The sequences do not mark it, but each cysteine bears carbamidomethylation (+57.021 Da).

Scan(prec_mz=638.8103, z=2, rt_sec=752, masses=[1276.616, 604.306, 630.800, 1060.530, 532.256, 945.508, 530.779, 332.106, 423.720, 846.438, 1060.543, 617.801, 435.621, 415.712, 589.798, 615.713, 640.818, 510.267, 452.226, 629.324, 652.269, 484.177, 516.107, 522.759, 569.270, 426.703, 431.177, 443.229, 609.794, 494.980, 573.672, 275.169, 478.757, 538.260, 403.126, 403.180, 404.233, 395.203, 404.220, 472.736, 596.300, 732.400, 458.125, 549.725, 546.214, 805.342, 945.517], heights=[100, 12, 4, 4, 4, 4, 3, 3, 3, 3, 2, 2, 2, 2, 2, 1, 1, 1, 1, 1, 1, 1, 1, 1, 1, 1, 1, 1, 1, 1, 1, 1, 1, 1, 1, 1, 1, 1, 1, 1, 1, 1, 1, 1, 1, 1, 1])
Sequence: SEDVNKAETAGR, 99%
Modifications: none
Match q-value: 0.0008
Protein match: Transporter, major facilitator superfamily (CCNA_00339, A0A0H3C6K2)
Protein positions: 7-18
Taxon: Caulobacter vibrioides
Neutral mass: 1275.606 Da
Explained peaks: 332.106 is b(3), 403.180 is a(4), 404.220 is y(4), 423.720 is y(8)^2, 431.177 is b(4), 530.779 is y(10)^2, 604.306 is y(6), 732.400 is y(7), 846.438 is y(8), 945.508 is y(9), 1060.543 is y(10), 1276.616 is parent

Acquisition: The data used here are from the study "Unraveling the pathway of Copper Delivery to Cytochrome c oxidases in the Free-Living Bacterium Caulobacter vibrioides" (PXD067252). The sample derives from Caulobacter vibrioides NA1000. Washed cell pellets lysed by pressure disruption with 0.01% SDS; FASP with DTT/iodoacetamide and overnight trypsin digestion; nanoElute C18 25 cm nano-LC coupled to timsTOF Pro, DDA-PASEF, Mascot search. The sample: strain: NA1000; material: whole cells. The enzyme used for digestion was trypsin. Instrument | timsTOF Pro.